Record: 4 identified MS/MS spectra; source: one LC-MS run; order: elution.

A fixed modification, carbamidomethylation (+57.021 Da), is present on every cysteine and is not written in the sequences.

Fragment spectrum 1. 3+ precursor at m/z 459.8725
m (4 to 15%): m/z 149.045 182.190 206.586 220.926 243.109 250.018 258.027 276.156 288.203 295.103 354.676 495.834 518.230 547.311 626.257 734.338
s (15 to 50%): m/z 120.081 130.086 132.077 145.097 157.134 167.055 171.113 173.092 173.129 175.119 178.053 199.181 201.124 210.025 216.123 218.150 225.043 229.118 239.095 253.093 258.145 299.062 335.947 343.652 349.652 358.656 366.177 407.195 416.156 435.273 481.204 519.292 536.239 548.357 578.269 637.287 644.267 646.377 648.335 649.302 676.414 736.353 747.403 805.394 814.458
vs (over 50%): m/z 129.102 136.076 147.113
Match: YDHLDPTEMEK - firm, 99%
Calculated monoisotopic mass: 1376.5918 Da
Explained intensity: 33%
Bonds covered: 7 of 10
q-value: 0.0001
Residues whose order the peaks leave open: Y1-H3, L4-D5
Matched peaks: y1 at 147.113, y2 at 276.156, y3 at 407.195, y4 at 536.239, y5 at 637.287, y6 at 734.338, b3 at 416.156, b5 at 644.267, y1-H2O at 129.102, y1-NH3 at 130.086, y2-H2O at 258.145, y4-H2O at 518.230, b5-H2O at 626.257, int DHL at 366.177, int DHLD at 481.204, imm. Y at 136.076

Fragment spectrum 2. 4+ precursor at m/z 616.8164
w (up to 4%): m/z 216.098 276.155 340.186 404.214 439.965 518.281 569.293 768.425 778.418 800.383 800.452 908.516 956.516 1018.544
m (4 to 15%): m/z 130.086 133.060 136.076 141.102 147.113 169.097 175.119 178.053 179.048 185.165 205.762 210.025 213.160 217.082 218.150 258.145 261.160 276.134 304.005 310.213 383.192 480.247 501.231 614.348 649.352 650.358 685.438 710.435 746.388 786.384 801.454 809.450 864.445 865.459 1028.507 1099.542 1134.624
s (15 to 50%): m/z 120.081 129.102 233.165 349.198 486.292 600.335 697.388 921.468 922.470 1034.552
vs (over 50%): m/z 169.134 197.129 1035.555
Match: FIESAHTELAKDDAAPAPPVADAK - good, 90%
Calculated monoisotopic mass: 2463.2282 Da
Explained intensity: 27%
Bonds covered: 11 of 23
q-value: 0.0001
Residues whose order the peaks leave open: F1-I2, E3-T7, E8-L9, K11-A15, P19-V20, A21-D22
Matched peaks: y1 at 147.113, y2 at 218.150, y4 at 404.214, y6 at 600.335, y7 at 697.388, y7²⁺ at 349.198, y8 at 768.425, b2 at 261.160, b7 at 786.384, b9 at 1028.507, b10 at 1099.542, b15²⁺ at 800.383, y1-H2O at 129.102, y1-NH3 at 130.086, a2 at 233.165, int PVAD at 383.192, int PPVAD at 480.247, imm. F at 120.081

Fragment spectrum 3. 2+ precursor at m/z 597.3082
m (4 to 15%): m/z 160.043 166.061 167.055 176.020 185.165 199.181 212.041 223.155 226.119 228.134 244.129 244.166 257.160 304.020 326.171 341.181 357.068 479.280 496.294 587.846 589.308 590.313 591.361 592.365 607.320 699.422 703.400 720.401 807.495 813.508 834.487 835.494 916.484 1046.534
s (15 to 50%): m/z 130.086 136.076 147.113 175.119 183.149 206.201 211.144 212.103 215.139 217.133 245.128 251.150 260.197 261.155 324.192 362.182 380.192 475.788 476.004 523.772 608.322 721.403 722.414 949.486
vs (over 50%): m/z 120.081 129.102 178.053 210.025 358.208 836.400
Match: FPLDSTGSELK - firm, 99%
Calculated monoisotopic mass: 1192.5976 Da
Explained intensity: 39%
Bonds covered: 5 of 10
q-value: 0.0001
Residues whose order the peaks leave open: D4-E9
Matched peaks: y1 at 147.113, y2 at 260.197, y8 at 836.400, y9 at 949.486, y10 at 1046.534, y10²⁺ at 523.772, b2 at 245.128, b3 at 358.208, y1-H2O at 129.102, y1-NH3 at 130.086, a2 at 217.133, int PLD at 326.171, imm. F at 120.081

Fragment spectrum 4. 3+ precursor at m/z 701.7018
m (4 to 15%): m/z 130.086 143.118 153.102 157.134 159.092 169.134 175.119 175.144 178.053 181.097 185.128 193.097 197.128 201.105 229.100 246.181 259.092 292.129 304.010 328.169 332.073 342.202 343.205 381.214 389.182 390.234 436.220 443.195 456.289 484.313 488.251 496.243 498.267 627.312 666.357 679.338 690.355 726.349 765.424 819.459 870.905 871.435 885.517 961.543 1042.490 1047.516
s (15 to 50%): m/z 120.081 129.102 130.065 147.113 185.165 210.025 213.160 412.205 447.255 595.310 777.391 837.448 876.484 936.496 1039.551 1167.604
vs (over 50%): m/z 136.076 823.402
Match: KILETSFGYQLPMVDSFK - firm, 99%
Calculated monoisotopic mass: 2102.0758 Da
Explained intensity: 52%
Bonds covered: 11 of 17
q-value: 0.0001
Residues whose order the peaks leave open: K1-E4, T5-F7, S16-F17
Matched peaks: y1 at 147.113, y3 at 381.214, y4 at 496.243, y5 at 595.310, y6 at 726.349, y7 at 823.402, y7²⁺ at 412.205, b4 at 484.313, b7 at 819.459, b8 at 876.484, b9 at 1039.551, b10 at 1167.604, y1-H2O at 129.102, y1-NH3 at 130.086, y9-NH3 at 1047.516, b3-H2O²⁺ at 169.134, int PM-CO at 201.105, int PM at 229.100, int YQ at 292.129, int PMV at 328.169, int PMVD at 443.195, imm. F at 120.081, imm. Y at 136.076

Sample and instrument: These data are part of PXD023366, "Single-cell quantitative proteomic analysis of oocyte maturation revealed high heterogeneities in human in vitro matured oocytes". Sampled organism(s): Homo sapiens. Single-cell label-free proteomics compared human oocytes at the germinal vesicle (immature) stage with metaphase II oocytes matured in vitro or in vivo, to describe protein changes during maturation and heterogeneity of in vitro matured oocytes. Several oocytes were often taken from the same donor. The digestion used trypsin. The peptide ions were fragmented by HCD; the mass spectrometer was Q Exactive HF.